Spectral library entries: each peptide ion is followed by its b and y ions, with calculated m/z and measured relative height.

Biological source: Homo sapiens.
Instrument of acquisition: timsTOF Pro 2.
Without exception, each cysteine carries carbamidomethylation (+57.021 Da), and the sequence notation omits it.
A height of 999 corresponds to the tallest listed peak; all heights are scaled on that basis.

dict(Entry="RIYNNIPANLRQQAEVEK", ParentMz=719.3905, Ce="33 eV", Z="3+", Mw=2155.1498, mzs=np.array([276.155, 375.224, 547.299, 661.342, 691.873, 727.405, 774.426, 791.434, 826.953, 831.421, 891.474, 941.008, 942.516, 1005.529, 1056.558, 1285.686]), intensities=np.array([248, 209, 290, 807, 602, 213, 295, 337, 495, 243, 350, 999, 316, 452, 329, 175]), ann=["y(2)", "y(3)", "b(4)", "b(5)", "y(12) 2+", "b(12) 2+", "b(6)", "b(13) 2+", "b(14) 2+", "y(7)", "b(15) 2+", "b(16) 2+", "b(8)", "b(17) 2+", "b(9)", "y(11)"])

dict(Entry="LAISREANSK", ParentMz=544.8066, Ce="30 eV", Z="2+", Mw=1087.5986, mzs=np.array([348.188, 670.388, 704.369, 791.401, 855.468, 904.485, 942.500, 975.522]), intensities=np.array([243, 635, 252, 322, 541, 360, 999, 238]), ann=["y(3)", "b(6)", "y(6)", "y(7)", "b(8)", "y(8)", "b(9)", "y(9)"])

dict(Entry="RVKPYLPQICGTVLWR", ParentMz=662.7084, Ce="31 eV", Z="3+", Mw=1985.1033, mzs=np.array([361.198, 379.240, 384.272, 446.229, 474.282, 481.325, 491.795, 548.337, 573.351, 615.327, 644.388, 656.863, 671.869, 674.398, 731.420, 756.921, 757.472, 801.927, 891.451, 982.583, 1004.535, 1132.593, 1229.646]), intensities=np.array([595, 960, 721, 507, 434, 375, 921, 707, 590, 999, 244, 560, 249, 424, 278, 132, 604, 44, 351, 419, 166, 439, 307]), ann=["y(2)", "b(6) 2+", "b(3)", "y(7) 2+", "y(3)", "b(4)", "b(8) 2+", "b(9) 2+", "y(4)", "y(10) 2+", "b(5)", "b(11) 2+", "y(11) 2+", "y(5)", "y(6)", "b(13) 2+", "b(6)", "y(13) 2+", "y(7)", "b(8)", "y(8)", "y(9)", "y(10)"])

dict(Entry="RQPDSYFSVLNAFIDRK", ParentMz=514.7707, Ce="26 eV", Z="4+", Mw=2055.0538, mzs=np.array([285.167, 303.214, 432.240, 488.782, 497.247, 531.325, 538.317, 581.833, 584.279, 655.367, 678.393, 747.342, 749.430, 863.473, 976.557, 981.442, 1075.626, 1472.790]), intensities=np.array([561, 400, 614, 633, 409, 595, 599, 676, 590, 999, 457, 419, 357, 323, 557, 371, 304, 43]), ann=["b(2)", "y(2)", "y(7) 2+", "y(8) 2+", "b(4)", "y(4)", "y(9) 2+", "y(10) 2+", "b(5)", "y(11) 2+", "y(5)", "b(6)", "y(6)", "y(7)", "y(8)", "b(8)", "y(9)", "y(12)"])

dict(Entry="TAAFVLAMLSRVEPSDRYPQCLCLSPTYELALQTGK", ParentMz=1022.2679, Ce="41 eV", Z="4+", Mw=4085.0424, mzs=np.array([244.129, 391.198, 433.241, 490.266, 546.325, 610.830, 617.362, 630.860, 654.346, 695.382, 730.446, 787.424, 790.903, 805.428, 859.488, 918.512, 1004.520, 1022.552, 1117.075, 1197.091, 1199.598, 1220.652, 1257.112, 1300.628, 1307.684, 1433.706]), intensities=np.array([326, 700, 578, 510, 564, 911, 999, 679, 632, 421, 503, 224, 394, 693, 578, 476, 435, 829, 517, 707, 462, 489, 360, 517, 523, 469]), ann=["b(3)", "b(4)", "y(4)", "b(5)", "y(5)", "y(11) 2+", "y(6)", "b(12) 2+", "y(12) 2+", "b(13) 2+", "y(7)", "b(15) 2+", "y(14) 2+", "b(8)", "y(8)", "b(9)", "b(18) 2+", "y(9)", "b(20) 2+", "b(21) 2+", "y(20) 2+", "y(11)", "y(21) 2+", "y(22) 2+", "y(12)", "b(25) 2+"])

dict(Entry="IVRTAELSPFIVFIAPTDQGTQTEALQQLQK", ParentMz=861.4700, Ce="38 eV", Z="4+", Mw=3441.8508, mzs=np.array([369.261, 388.255, 435.756, 484.282, 516.314, 557.816, 593.825, 614.358, 644.349, 644.373, 663.893, 670.388, 736.889, 737.427, 757.457, 783.472, 793.969, 794.402, 828.494, 829.487, 844.926, 870.504, 893.453, 928.971, 957.536, 985.513, 1058.584, 1059.047, 1078.591, 1108.582, 1114.625, 1186.643, 1227.710, 1287.690, 1326.778, 1472.770, 1586.930, 1657.968]), intensities=np.array([199, 250, 385, 639, 202, 717, 424, 636, 286, 308, 999, 267, 276, 665, 254, 254, 463, 218, 257, 161, 254, 228, 697, 825, 392, 321, 254, 103, 389, 276, 523, 244, 186, 29, 286, 180, 129, 100]), ann=["b(3)", "y(3)", "b(8) 2+", "b(9) 2+", "y(4)", "b(10) 2+", "y(10) 2+", "b(11) 2+", "y(11) 2+", "y(5)", "b(12) 2+", "b(6)", "y(13) 2+", "b(13) 2+", "y(6)", "b(7)", "b(14) 2+", "y(14) 2+", "y(7)", "b(15) 2+", "y(15) 2+", "b(8)", "y(16) 2+", "y(17) 2+", "y(8)", "y(18) 2+", "y(9)", "y(19) 2+", "b(20) 2+", "y(20) 2+", "b(10)", "y(10)", "b(11)", "y(11)", "b(12)", "y(13)", "b(14)", "b(15)"])

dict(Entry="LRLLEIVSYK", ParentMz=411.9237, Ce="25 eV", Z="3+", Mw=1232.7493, mzs=np.array([248.684, 270.192, 310.176, 313.205, 383.277, 397.208, 496.277, 496.361, 609.361, 625.403, 738.403, 738.487, 837.556, 964.571]), intensities=np.array([36, 344, 529, 529, 213, 442, 505, 999, 292, 837, 197, 371, 36, 36]), ann=["b(4) 2+", "b(2)", "y(2)", "b(5) 2+", "b(3)", "y(3)", "y(4)", "b(4)", "y(5)", "b(5)", "y(6)", "b(6)", "b(7)", "y(8)"])

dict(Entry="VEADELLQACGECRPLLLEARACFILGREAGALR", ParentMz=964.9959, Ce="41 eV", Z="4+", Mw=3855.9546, mzs=np.array([415.182, 544.225, 657.309, 829.464, 895.478, 942.548, 1134.554]), intensities=np.array([906, 686, 728, 999, 686, 93, 863]), ann=["b(4)", "b(5)", "b(6)", "y(8)", "y(16) 2+", "y(9)", "b(20) 2+"])

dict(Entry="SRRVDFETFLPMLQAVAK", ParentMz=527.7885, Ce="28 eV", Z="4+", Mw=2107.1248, mzs=np.array([218.150, 317.218, 388.255, 445.728, 496.251, 516.314, 569.786, 614.337, 626.328, 629.398, 760.439, 857.491, 860.946, 890.448, 1138.564]), intensities=np.array([620, 999, 139, 574, 772, 606, 680, 296, 550, 513, 273, 310, 42, 268, 305]), ann=["y(2)", "y(3)", "y(4)", "b(7) 2+", "b(8) 2+", "y(5)", "b(9) 2+", "b(5)", "b(10) 2+", "y(6)", "y(7)", "y(8)", "b(14) 2+", "b(7)", "b(9)"])

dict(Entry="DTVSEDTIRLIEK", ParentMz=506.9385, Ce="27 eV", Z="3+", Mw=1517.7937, mzs=np.array([494.295, 558.817, 602.333, 651.867, 702.391, 872.556, 987.583, 1203.658]), intensities=np.array([490, 278, 568, 999, 356, 232, 290, 238]), ann=["y(8) 2+", "y(9) 2+", "y(10) 2+", "y(11) 2+", "y(12) 2+", "y(7)", "y(8)", "y(10)"])

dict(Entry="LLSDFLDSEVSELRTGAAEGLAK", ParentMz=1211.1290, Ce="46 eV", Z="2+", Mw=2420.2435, mzs=np.array([388.255, 517.298, 576.303, 588.335, 973.543, 1302.701]), intensities=np.array([739, 999, 979, 579, 579, 260]), ann=["y(4)", "y(5)", "b(5)", "y(6)", "y(10)", "y(13)"])

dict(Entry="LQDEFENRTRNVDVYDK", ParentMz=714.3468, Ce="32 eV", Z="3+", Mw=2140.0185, mzs=np.array([242.150, 262.140, 425.203, 524.271, 690.355, 738.367, 809.384, 828.410, 858.919, 892.932, 940.450, 950.445, 997.964, 1014.474, 1032.474]), intensities=np.array([417, 747, 283, 896, 999, 319, 922, 340, 613, 515, 453, 494, 324, 427, 242]), ann=["b(2)", "y(2)", "y(3)", "y(4)", "y(11) 2+", "y(6)", "b(13) 2+", "y(13) 2+", "b(14) 2+", "y(14) 2+", "b(15) 2+", "y(15) 2+", "b(16) 2+", "y(16) 2+", "b(8)"])

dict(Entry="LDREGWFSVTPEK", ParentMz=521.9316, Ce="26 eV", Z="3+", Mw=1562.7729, mzs=np.array([373.208, 379.185, 404.216, 452.719, 474.256, 497.256, 514.262, 571.283, 573.324, 596.293, 660.356, 668.338, 725.852, 757.363, 807.425, 904.431, 991.463]), intensities=np.array([274, 759, 62, 876, 800, 719, 459, 766, 547, 725, 712, 835, 999, 759, 356, 383, 479]), ann=["y(3)", "b(6) 2+", "y(7) 2+", "b(7) 2+", "y(4)", "y(8) 2+", "b(4)", "b(5)", "y(5)", "b(10) 2+", "y(6)", "y(11) 2+", "y(12) 2+", "b(6)", "y(7)", "b(7)", "b(8)"])